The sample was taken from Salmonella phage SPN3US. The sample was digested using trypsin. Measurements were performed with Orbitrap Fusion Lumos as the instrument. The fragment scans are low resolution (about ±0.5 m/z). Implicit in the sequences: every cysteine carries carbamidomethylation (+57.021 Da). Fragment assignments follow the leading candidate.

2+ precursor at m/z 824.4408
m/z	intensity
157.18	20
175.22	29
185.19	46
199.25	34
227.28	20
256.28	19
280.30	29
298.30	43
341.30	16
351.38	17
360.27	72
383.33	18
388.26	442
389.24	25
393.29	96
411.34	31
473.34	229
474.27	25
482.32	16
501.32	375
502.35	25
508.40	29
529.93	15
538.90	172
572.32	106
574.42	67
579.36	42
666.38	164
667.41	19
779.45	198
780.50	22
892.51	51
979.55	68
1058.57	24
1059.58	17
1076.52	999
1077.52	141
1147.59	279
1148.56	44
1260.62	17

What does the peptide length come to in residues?
A total of 15 residues.

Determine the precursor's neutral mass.
Result 1646.867 Da; calc: (m/z − 1.00728) × 2.

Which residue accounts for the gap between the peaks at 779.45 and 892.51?
The residue mass of leucine or isoleucine (L/I) is 113.08, which matches the gap of 113.06.

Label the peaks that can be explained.
ion	m/z
y1 +R	175.22
y3 +FA	393.29
y4 +D	508.40
y5 +A	579.36
y6 +S	666.38
y7 +L	779.45
y8 +I	892.51
y9 +S	979.55
y10 +P	1076.52
y10++	538.90
y11 +A	1147.59
y11++	574.42
b3 +[Gln->pyro-Glu]-QYL	388.26
b4 +I	501.32
b5 +A	572.32
y1-H2O	157.18
y10-H2O	1058.57
a3	360.27
a4	473.34
b3 isotope	389.24
b4 isotope	502.35
y6 isotope	667.41
y7 isotope	780.50
y10 isotope	1077.52
y11 isotope	1148.56

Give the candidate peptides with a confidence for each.
[Gln->pyro-Glu]-QYLIAPSILSADFAR
Confidence in the match: confident
Not ruled out: n/a

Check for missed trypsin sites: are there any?
None were missed.